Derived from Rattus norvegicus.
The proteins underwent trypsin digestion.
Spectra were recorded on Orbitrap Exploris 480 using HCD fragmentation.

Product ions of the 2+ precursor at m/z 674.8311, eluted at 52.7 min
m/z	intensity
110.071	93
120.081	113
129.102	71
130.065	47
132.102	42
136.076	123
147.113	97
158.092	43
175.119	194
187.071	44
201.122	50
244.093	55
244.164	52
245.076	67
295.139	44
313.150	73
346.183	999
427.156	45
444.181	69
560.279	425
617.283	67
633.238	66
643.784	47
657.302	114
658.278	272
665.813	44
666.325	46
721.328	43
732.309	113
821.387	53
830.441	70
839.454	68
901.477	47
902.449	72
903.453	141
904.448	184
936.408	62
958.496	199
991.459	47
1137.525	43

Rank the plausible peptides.
GEGFGAEQVAEVR
Match probability: 99%
Competing matches: none

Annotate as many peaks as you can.
120.08 (immonium F) | 158.09 (y1-NH3) | 175.12 (y1) | 187.07 (b2) | 244.09 (b3) | 665.81 (precursor-H2O 2+) | 666.33 (precursor-NH3 2+) | 830.44 (y7) | 901.48 (y8) | 958.50 (y9)

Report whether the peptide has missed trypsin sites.
No site was missed.

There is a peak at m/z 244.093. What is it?
That's b3 at m/z 244.093, in other words the first 3 residues (GEG), charge 1+.

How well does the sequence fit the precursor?
Theoretical m/z 674.8282; mass error +4.3 ppm.

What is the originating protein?
Nesprin-2 (Syne2, A0A8I5ZNW6), residues 4806 to 4818; the same sequence is also encoded elsewhere (other genes: 1).